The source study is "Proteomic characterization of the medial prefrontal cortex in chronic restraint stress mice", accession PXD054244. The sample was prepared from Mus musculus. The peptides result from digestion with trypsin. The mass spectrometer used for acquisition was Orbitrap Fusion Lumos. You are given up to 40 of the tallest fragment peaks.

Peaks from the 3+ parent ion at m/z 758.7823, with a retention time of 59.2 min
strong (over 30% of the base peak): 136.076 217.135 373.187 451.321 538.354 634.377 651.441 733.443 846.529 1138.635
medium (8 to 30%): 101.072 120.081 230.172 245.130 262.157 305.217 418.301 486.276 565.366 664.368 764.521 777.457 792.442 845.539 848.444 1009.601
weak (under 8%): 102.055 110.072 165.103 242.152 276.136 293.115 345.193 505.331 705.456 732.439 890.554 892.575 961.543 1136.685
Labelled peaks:
451.321  y1
538.354  y2
651.441  y3
764.521  y4
892.575  y5
418.301  b1
505.331  b2
634.377  b3
733.443  b4
846.529  b5
1009.601  b6
1138.635  b7
217.135  internal PF-CO
242.152  internal QL
245.130  internal PF
276.136  internal FQ
293.115  internal YE
373.187  internal PFQ
486.276  internal PFQL
101.072  imm. Q
102.055  imm. E
120.081  imm. F
136.076  imm. Y
305.217  whole tag
Best hit: [+304.2071]-LSEVIYEPFQLLSK[+304.2071]
ID confidence: very strong
Modified residues: a TMTpro tag on the N-terminus and a TMTpro tag on K14
Chemical formula: C95[13C]14H174N18[15N]4O29
Theoretical neutral mass: 2273.3168 Da
Precursor mass error: +3.6 ppm
Matched intensity: 83%
Backbone bonds with an ion: 12 of 13
Species: Mus musculus
Neutral mass: 2273.325 Da
Residues the ladder does not order: P8-F9